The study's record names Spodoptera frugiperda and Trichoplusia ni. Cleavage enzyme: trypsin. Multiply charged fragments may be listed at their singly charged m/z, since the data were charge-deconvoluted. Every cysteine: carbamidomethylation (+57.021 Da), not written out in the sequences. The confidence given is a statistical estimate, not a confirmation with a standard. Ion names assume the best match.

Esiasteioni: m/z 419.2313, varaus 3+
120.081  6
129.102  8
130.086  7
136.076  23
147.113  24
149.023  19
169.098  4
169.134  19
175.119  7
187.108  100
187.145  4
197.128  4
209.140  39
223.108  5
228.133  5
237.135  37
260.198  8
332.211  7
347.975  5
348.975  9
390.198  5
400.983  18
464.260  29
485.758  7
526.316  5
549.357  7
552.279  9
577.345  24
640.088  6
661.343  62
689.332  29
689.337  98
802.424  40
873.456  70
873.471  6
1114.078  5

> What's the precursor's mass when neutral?
The neutral mass is 1254.672 Da, from (m/z − 1.00728) × 3.

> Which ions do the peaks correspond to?
y2 = 187.108; b2 = 237.135; b5 = 552.279; b6 = 689.337; b7 = 802.424; b8 = 873.456; b9²⁺ = 485.758; y2-H2O = 169.098; b3-H2O = 332.211; a2 = 209.140; a6 = 661.343; int(PV-CO) = 169.134; int(PV) = 197.128

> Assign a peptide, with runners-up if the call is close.
HVIDSHIAPVPA [almost certain]

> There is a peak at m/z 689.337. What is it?
The signal at m/z 689.337 is annotated b6: the first 6 residues (HVIDSH), charge 1+.

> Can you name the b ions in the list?
b2, b5, b6, b7, b8 and b9.